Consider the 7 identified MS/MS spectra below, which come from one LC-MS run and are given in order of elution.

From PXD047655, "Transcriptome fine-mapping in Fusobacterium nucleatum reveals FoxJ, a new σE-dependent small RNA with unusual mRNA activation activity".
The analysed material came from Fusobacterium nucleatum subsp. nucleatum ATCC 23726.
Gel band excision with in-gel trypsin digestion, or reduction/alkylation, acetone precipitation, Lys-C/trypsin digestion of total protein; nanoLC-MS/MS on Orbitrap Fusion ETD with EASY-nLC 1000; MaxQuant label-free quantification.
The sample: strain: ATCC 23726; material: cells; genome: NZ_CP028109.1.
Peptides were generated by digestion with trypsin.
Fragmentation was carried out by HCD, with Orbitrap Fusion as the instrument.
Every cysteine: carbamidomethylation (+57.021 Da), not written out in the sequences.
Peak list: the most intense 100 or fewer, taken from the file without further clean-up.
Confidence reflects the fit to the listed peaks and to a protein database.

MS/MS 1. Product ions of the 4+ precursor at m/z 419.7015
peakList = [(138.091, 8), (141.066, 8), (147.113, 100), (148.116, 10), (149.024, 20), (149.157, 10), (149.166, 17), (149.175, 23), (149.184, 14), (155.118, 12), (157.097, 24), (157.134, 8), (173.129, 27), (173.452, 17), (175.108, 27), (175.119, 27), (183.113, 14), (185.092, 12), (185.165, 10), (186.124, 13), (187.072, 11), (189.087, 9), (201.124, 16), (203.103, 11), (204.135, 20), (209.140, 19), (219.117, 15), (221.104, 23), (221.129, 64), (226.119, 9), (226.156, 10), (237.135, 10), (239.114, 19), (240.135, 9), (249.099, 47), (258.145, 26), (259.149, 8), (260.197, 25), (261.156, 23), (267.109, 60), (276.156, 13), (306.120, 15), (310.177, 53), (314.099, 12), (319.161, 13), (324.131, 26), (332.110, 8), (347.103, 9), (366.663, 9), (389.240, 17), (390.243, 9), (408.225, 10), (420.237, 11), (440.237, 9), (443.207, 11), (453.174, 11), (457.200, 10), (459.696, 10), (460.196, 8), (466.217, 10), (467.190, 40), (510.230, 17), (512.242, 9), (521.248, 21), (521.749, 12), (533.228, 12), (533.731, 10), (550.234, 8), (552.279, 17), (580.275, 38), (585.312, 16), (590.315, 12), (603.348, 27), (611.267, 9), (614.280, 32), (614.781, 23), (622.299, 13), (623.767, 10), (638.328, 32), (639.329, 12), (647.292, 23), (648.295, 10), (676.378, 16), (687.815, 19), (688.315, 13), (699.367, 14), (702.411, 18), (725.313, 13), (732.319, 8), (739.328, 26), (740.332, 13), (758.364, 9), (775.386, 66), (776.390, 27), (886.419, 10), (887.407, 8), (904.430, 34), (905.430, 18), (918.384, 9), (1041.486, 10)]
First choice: VTTFGEHEHGRDYK
How sure: 0.99
Next best: -
Mods: none
Intensity explained: 35%
Order not shown by the fragments: V1-T2, G5-E6, G10-D12
Ion assignments:
- y(1)+, 147.113
- y(6)+, 775.386
- y(2)+, 310.177
- y(7)+, 904.430
- y(5)+, 638.328
- y(10)++, 614.280
- a(2)+, 173.129
- y(6)+ M+1, 776.390
- int GEH, 324.131
- y(10)++ M+1, 614.781
- y(8)++, 521.248
- y(11)++, 687.815
- y(7)+ M+1, 905.430
- b(2)+, 201.124
- int GEH-H2O, 306.120
- b(2)-H2O+, 183.113
- y(11)++ M+1, 688.315
- y(8)++ M+1, 521.749
- y(5)+ M+1, 639.329
- int GEHE, 453.174
- y(7)-H2O+, 886.419
- y(8)+, 1041.486
- y(1)+ M+1, 148.116
- int HGRD, 466.217
- y(6)-NH3+, 758.364
- y(8)-H2O++, 512.242
- y(7)-NH3+, 887.407

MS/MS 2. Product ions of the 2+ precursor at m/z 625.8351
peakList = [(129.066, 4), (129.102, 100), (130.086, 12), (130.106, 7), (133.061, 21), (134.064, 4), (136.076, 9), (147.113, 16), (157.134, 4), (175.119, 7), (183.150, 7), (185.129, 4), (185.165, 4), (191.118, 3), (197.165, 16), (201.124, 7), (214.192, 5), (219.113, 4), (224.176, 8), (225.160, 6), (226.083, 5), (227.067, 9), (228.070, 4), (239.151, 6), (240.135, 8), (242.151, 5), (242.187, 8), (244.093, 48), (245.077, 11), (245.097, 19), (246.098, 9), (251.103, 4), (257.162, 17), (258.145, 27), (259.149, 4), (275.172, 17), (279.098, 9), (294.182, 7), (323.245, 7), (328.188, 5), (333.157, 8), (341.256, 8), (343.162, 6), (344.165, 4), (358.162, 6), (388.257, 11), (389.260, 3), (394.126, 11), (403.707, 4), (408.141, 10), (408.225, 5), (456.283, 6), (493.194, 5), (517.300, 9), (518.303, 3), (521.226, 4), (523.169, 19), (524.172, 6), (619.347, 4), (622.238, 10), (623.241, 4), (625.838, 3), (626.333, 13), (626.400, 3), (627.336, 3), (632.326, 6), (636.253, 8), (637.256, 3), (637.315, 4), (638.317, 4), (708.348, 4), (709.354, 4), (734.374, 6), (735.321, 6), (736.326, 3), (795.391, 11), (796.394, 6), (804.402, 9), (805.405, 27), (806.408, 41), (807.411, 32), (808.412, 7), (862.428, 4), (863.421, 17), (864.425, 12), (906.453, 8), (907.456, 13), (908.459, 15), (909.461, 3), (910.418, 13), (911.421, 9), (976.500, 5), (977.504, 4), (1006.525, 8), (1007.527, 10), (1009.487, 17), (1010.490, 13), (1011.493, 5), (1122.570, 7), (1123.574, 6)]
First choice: KLVDYDEIQK
How sure: 0.99
Next best: -
Mods: none
Intensity explained: 50%
Order not shown by the fragments: none
Ion assignments:
- y(1)-H2O+, 129.102
- y(2)-NH3+, 258.145
- int DYDE, 523.169
- y(8)+, 1009.487
- y(2)+, 275.172
- y(2)-H2O+, 257.162
- b(7)+, 863.421
- y(1)+, 147.113
- y(7)+, 910.418
- y(8)+ M+1, 1010.490
- b(7)+ M+1, 864.425
- y(1)-NH3+, 130.086
- y(3)+, 388.257
- y(6)+, 795.391
- int DYD, 394.126
- int YDE, 408.141
- Imm-Y, 136.076
- y(4)+, 517.300
- y(7)+ M+1, 911.421
- b(2)-H2O+, 224.176
- b(2)+, 242.187
- b(3)+, 341.256
- b(3)-H2O+, 323.245
- y(9)+, 1122.570
- y(1)-H2O+ M+1, 130.106
- y(9)+ M+1, 1123.574
- y(6)+ M+1, 796.394
- b(2)-NH3+, 225.160
- int DEI, 358.162
- int DYDE M+1, 524.172
- y(5)+, 632.326
- b(4)+, 456.283
- b(6)+, 734.374
- y(8)+ M+2, 1011.493
- int LVD, 328.188
- int VDYD, 493.194
- a(2)+, 214.192
- b(8)+, 976.500
- y(2)-NH3+ M+1, 259.149
- int YDEI, 521.226
- b(5)+, 619.347
- b(8)+ M+1, 977.504
- y(3)+ M+1, 389.260
- prec++, 625.838
- y(4)+ M+1, 518.303

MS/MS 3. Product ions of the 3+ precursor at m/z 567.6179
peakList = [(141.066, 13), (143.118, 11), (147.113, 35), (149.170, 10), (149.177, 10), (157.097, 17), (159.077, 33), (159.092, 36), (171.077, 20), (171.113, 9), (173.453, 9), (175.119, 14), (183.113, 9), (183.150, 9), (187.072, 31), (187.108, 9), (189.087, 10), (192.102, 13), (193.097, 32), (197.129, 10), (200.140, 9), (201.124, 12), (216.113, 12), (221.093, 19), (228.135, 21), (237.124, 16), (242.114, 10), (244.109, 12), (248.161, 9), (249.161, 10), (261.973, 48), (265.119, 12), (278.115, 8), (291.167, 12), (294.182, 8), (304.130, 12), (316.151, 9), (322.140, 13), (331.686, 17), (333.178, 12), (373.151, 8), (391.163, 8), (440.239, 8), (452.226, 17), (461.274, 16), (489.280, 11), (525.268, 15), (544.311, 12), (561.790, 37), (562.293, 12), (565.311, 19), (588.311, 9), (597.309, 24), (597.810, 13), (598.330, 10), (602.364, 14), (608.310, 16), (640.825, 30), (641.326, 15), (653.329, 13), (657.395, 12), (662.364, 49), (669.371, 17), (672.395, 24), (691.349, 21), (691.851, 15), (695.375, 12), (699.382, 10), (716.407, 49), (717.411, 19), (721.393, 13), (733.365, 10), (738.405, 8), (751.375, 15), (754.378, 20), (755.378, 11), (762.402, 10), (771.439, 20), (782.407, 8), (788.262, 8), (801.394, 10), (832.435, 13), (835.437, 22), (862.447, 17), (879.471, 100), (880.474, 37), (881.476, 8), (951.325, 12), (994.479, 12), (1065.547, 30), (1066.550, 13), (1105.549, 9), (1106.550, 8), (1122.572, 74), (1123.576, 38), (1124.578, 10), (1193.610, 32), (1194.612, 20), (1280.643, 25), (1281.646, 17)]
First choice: VGYTSAGWYNLRGEK
How sure: 0.99
Next best: -
Mods: none
Intensity explained: 48%
Order not shown by the fragments: G13-E14
Ion assignments:
- y(7)+, 879.471
- y(9)+, 1122.572
- y(6)+, 716.407
- y(9)+ M+1, 1123.576
- y(9)++, 561.790
- y(7)+ M+1, 880.474
- Imm-W, 159.092
- y(1)+, 147.113
- y(10)+, 1193.610
- y(8)+, 1065.547
- y(11)++, 640.825
- y(11)+, 1280.643
- y(10)++, 597.309
- y(12)++, 691.349
- y(10)+ M+1, 1194.612
- y(6)+ M+1, 717.411
- b(2)+, 157.097
- y(7)-NH3+, 862.447
- y(11)+ M+1, 1281.646
- y(11)++ M+1, 641.326
- y(12)++ M+1, 691.851
- y(5)+, 602.364
- y(8)+ M+1, 1066.550
- y(10)++ M+1, 597.810
- int GYT, 322.140
- y(3)+, 333.178
- y(9)++ M+1, 562.293
- int GYT-H2O, 304.130
- y(4)+, 489.280
- y(9)+ M+2, 1124.578
- y(6)-NH3+, 699.382
- y(14)++, 801.394
- y(9)-NH3+, 1105.549
- y(3)-NH3+, 316.151
- y(7)++, 440.239
- y(7)+ M+2, 881.476
- y(9)-NH3+ M+1, 1106.550

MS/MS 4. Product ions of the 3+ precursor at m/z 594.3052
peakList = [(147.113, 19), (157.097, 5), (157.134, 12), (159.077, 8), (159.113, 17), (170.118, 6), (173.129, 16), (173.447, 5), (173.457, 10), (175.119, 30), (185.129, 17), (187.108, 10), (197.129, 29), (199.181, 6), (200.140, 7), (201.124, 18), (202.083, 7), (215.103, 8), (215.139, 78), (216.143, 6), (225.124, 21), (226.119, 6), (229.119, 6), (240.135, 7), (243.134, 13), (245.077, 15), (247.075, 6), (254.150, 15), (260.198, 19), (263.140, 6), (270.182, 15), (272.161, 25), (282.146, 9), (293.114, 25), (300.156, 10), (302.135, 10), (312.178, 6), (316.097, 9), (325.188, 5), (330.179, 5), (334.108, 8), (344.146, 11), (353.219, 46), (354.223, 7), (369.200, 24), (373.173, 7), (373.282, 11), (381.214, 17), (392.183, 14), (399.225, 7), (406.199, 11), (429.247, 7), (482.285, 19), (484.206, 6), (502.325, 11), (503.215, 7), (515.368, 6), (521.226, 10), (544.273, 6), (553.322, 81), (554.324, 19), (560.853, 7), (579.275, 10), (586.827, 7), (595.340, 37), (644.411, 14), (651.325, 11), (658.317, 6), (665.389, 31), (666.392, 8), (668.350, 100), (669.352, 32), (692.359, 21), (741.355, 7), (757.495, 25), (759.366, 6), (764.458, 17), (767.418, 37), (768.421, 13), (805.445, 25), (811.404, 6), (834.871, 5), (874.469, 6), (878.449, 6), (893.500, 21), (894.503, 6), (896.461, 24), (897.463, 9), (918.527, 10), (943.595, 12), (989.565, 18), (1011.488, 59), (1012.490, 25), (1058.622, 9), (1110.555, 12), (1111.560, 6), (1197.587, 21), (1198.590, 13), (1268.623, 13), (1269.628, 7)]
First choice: SNKVDNTEEVYEILK
How sure: 0.90
Next best: -
Mods: none
Intensity explained: 12%
Order not shown by the fragments: S1-N2
Ion assignments:
- y(5)+, 665.389
- y(7)+, 893.500
- y(2)+, 260.198
- y(1)+, 147.113
- y(6)+, 764.458
- y(4)+, 502.325
- y(3)+, 373.282
- y(5)+ M+1, 666.392
- b(4)+, 429.247
- b(2)+, 202.083
- b(7)-H2O+, 741.355
- y(7)+ M+1, 894.503
- b(7)+, 759.366
- b(6)+, 658.317
- b(5)+, 544.273
- b(3)+, 330.179

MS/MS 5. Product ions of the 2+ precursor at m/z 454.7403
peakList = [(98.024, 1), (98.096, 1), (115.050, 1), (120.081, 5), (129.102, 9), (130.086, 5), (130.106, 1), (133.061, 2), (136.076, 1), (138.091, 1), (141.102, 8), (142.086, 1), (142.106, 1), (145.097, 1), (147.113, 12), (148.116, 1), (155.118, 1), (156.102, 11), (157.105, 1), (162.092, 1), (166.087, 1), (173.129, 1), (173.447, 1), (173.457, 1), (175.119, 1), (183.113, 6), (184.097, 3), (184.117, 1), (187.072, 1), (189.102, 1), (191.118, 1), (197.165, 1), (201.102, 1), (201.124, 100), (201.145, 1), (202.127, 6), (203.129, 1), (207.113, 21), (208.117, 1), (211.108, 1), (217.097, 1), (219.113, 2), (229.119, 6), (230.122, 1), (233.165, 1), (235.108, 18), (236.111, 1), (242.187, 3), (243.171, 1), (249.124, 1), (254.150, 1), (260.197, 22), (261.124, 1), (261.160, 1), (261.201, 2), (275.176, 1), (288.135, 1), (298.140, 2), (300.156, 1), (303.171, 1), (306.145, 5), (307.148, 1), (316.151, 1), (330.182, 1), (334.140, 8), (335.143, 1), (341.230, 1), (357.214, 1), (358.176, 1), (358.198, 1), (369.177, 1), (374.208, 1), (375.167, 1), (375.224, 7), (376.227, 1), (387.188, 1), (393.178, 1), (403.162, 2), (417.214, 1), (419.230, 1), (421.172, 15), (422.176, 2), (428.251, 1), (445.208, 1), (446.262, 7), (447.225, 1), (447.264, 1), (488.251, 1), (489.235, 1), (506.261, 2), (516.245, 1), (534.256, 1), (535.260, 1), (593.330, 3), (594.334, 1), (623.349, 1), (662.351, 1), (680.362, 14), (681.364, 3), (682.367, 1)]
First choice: DISFADLK
How sure: 0.99
Next best: -
Mods: none
Intensity explained: 85%
Order not shown by the fragments: D1-I2
Ion assignments:
- a(2)+, 201.124
- y(2)+, 260.197
- int SF-CO, 207.113
- int SF, 235.108
- int SFAD, 421.172
- y(6)+, 680.362
- y(1)+, 147.113
- y(1)-H2O+, 129.102
- int FAD, 334.140
- y(3)+, 375.224
- y(4)+, 446.262
- a(2)+ M+1, 202.127
- b(2)+, 229.119
- Imm-F, 120.081
- int SFA, 306.145
- y(1)-NH3+, 130.086
- y(5)+, 593.330
- y(2)-H2O+, 242.187
- y(6)+ M+1, 681.364
- b(3)-H2O+, 298.140
- int SFAD M+1, 422.176
- a(5)+, 506.261
- y(2)+ M+1, 261.201
- int FA, 219.113
- int SF M+1, 236.111
- int SF-CO M+1, 208.117
- b(5)+, 534.256
- b(3)+, 316.151
- int SFA-H2O, 288.135
- y(6)-H2O+, 662.351
- int FA-CO, 191.118
- y(3)-H2O+, 357.214
- y(4)-H2O+, 428.251
- int ISFA, 419.230
- y(4)+ M+1, 447.264
- int AD, 187.072
- b(5)-H2O+, 516.245
- int FAD M+1, 335.143
- y(2)-NH3+, 243.171
- int ADL, 300.156
- y(6)+ M+2, 682.367
- y(3)+ M+1, 376.227
- int SFA M+1, 307.148
- y(5)+ M+1, 594.334
- b(4)-H2O+, 445.208
- a(2)+ M+2, 203.129
- int SF-H2O, 217.097
- y(1)-H2O+ M+1, 130.106
- b(2)-H2O+, 211.108
- y(1)+ M+1, 148.116
- y(3)-NH3+, 358.198
- int FADL, 447.225
- b(2)+ M+1, 230.122
- b(5)+ M+1, 535.260

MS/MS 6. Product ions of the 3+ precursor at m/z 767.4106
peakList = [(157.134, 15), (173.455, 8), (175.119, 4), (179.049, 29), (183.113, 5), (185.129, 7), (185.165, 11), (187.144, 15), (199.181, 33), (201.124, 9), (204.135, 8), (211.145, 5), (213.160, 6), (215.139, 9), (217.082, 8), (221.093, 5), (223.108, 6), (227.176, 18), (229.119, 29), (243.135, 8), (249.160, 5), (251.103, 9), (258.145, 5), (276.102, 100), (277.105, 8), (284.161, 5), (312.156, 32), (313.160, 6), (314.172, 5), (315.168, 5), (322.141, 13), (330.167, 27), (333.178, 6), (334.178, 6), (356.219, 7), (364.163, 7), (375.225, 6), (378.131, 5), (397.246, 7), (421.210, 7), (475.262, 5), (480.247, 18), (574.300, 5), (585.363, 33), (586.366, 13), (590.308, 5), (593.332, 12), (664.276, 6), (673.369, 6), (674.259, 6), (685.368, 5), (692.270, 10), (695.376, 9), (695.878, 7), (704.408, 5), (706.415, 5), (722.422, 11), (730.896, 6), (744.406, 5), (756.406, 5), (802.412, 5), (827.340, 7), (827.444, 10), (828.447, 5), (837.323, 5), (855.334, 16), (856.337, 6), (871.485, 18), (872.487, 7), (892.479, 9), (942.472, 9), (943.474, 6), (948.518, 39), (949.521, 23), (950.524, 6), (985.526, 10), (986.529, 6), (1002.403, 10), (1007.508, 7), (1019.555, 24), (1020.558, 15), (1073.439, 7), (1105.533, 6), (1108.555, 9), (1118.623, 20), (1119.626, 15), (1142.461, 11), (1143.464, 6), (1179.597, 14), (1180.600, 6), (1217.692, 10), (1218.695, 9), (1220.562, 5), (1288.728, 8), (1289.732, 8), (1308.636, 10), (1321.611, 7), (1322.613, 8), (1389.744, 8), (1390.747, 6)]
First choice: IDTIYGVSYAVVAPEHPIVEK
How sure: 0.99
Next best: -
Mods: none
Intensity explained: 36%
Order not shown by the fragments: I1-D2, I4-Y9, P14-E15, P17-I18, V19-K21
Ion assignments:
- y(8)+, 948.518
- y(5)+, 585.363
- b(3)-H2O+, 312.156
- b(2)+, 229.119
- b(3)+, 330.167
- y(9)+, 1019.555
- y(8)+ M+1, 949.521
- y(10)+, 1118.623
- y(9)+ M+1, 1020.558
- y(10)+ M+1, 1119.626
- int SYA, 322.141
- y(5)+ M+1, 586.366
- y(6)+, 722.422
- y(11)+, 1217.692
- a(2)+, 201.124
- y(11)+ M+1, 1218.695
- y(12)+, 1288.728
- y(12)+ M+1, 1289.732
- int VSYA, 421.210
- int PEH, 364.163
- y(8)+ M+2, 950.524
- b(3)-H2O+ M+1, 313.160
- y(3)+, 375.225
- int PEHPIV, 673.369
- int IYG, 334.178
- y(6)-H2O+, 704.408
- int PEHPI, 574.300
- y(2)-H2O+, 258.145
Probable second peptide in the scan: LLEATDGEIIFEGK, charge 2, m/z 767.90; its peaks: y(2)+ 204.135, b(2)+ 227.176, y(3)+ 333.178, b(3)+ 356.219, y(4)+ 480.247, y(5)+ 593.332, y(6)+ 706.415, y(8)+ 892.479, y(9)+ 1007.508, y(10)+ 1108.555, y(11)+ 1179.597, y(12)+ 1308.636

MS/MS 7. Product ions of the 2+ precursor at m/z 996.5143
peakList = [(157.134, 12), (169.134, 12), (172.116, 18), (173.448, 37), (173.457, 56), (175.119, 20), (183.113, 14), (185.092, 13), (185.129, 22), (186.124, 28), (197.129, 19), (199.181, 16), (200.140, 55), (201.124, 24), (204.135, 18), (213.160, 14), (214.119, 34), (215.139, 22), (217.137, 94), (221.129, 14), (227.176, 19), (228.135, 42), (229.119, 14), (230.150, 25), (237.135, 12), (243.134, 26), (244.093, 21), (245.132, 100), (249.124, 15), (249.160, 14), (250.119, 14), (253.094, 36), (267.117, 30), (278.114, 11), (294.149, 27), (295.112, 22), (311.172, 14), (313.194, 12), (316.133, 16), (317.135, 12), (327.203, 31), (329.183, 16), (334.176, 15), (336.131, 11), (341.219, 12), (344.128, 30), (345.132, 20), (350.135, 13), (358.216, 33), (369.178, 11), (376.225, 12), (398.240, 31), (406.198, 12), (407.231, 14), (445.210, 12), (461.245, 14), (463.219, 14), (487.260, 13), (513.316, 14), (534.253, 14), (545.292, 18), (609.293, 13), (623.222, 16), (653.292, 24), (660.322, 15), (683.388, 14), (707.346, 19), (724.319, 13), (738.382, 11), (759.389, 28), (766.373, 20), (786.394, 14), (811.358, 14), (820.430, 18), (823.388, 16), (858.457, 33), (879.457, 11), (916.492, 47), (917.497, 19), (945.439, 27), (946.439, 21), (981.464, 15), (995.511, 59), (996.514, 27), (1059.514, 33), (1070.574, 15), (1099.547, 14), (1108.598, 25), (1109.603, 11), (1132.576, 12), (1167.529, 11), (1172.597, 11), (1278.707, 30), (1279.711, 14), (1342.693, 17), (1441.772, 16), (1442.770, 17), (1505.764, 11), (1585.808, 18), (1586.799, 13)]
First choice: MLLEYGLIHVVDSDLM[Oxidation]K
How sure: 0.99
Next best: -
Mods: oxidation on M16
Intensity explained: 40%
Order not shown by the fragments: M1-L2, S13-D14, M16-K17
Ion assignments:
- b(2)+, 245.132
- a(2)+, 217.137
- y(9)-CH4SO+, 995.511
- y(9)+, 1059.514
- y(8)-CH4SO+, 858.457
- b(3)+, 358.216
- y(12)-CH4SO+, 1278.707
- y(7)-CH4SO+, 759.389
- prec++, 996.514
- y(2)+, 294.149
- y(10)-CH4SO+, 1108.598
- y(2)-CH4SO+, 230.150
- b(6)+, 707.346
- y(5)-CH4SO+, 545.292
- b(14)+, 1585.808
- b(7)+, 820.430
- y(12)+, 1342.693
- y(13)-CH4SO+ M+1, 1442.770
- y(7)+, 823.388
- y(13)-CH4SO+, 1441.772
- y(6)-CH4SO+, 660.322
- int YGL, 334.176
- b(9)+, 1070.574
- int LEYG, 463.219
- y(12)-CH4SO+ M+1, 1279.711
- y(3)+, 407.231
- y(6)+, 724.319
- b(4)+, 487.260
- int EYG, 350.135
- y(5)+, 609.293
- b(14)+ M+1, 1586.799
- int LEY, 406.198
- y(10)-CH4SO+ M+1, 1109.603
- y(13)+, 1505.764
- y(10)+, 1172.597